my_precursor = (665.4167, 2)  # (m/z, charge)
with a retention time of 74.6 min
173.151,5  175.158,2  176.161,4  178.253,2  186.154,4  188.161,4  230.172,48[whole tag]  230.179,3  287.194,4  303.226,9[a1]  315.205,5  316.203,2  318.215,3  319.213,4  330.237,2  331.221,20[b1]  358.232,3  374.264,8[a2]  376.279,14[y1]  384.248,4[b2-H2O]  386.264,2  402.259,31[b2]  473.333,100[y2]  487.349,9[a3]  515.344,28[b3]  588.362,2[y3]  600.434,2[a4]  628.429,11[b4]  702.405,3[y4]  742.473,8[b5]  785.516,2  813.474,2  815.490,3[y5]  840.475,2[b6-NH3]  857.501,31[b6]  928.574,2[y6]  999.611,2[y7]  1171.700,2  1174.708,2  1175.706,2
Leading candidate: [TMT6plex]-TALLNDPK[TMT6plex] (0.99)
PTMs: a TMT 6/10/11-plex tag on the N-terminus and a TMT 6/10/11-plex tag on K8 | Theoretical neutral mass: 1328.8069 Da | Error: +8.9 ppm | Backbone bonds with an ion: 7 of 7 | Organism: Desulfitobacterium hafniense

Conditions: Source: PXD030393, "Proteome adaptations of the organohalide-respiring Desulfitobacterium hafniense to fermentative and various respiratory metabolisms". Sample species: Desulfitobacterium hafniense DCB-2. Conditions of this sample: strain: DCB-2; material: cells; extract: OFF-Gel peptide fraction; fraction: 07. Protein digestion was performed with trypsin. Tandem mass spectra were obtained on Orbitrap Fusion Lumos by means of HCD fragmentation.